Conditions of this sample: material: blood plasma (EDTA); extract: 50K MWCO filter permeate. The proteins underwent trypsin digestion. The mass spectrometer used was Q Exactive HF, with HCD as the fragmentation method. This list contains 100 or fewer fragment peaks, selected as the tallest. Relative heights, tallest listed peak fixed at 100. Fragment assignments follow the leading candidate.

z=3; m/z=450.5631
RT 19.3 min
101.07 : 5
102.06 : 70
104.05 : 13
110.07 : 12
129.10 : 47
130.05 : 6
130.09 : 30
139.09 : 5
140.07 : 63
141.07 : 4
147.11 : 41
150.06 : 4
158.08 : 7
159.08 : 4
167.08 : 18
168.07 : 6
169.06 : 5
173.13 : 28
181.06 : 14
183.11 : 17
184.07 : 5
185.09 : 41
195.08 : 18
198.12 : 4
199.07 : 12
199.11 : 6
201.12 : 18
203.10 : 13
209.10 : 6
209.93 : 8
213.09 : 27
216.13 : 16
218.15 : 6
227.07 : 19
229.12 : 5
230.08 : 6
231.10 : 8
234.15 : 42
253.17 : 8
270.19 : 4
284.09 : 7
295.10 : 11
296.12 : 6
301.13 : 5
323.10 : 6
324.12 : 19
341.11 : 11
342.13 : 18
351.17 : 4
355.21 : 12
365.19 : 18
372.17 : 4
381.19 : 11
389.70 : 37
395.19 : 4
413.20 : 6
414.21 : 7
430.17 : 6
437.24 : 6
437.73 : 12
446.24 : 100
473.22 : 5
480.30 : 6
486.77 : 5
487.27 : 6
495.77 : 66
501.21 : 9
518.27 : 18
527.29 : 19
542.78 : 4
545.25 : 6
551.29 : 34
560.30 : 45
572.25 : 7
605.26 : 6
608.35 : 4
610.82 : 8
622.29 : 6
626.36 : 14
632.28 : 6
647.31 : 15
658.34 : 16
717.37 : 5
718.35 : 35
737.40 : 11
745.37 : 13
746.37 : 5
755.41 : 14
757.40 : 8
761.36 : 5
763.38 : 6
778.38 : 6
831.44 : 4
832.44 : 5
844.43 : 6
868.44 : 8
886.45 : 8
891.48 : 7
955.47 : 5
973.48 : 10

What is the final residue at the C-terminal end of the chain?
Lysine [K].

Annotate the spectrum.
446.24 = y(7)^2, 102.06 = a(1), 495.77 = y(8)^2, 129.10 = y(1)-18, 560.30 = y(9)^2, 234.15 = y(2), 147.11 = y(1), 389.70 = y(6)^2, 551.29 = y(9)-18^2, 130.09 = y(1)-17, 213.09 = b(2)-18, 527.29 = internal LRQE, 201.12 = internal EV-28, 342.13 = b(3)-18, 365.19 = y(3), 216.13 = y(2)-18, 104.05 = imm M, 203.10 = a(2), 437.73 = y(7)-17^2, 381.19 = y(6)-17^2, 610.82 = y(10)^2, 231.10 = b(2), 414.21 = internal RQE, 891.48 = y(7), 605.26 = y(5)-17, 487.27 = y(8)-17^2, 778.38 = y(6), 622.29 = y(5), 545.25 = internal RQEM, 437.24 = y(7)-18^2, 101.07 = imm Q, 761.36 = y(6)-17, 486.77 = y(8)-18^2, 229.12 = internal EV, 270.19 = internal LR

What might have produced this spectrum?
ETEVLRQEMSK (near certain, 99%)
Likely interfering peptide: EDGGASLAEYHAK, 3+, precursor 449.88. Ions: 218.15 = y(2), 355.21 = y(3), 518.27 = y(4), 647.31 = y(5), 718.35 = y(6), 831.44 = y(7)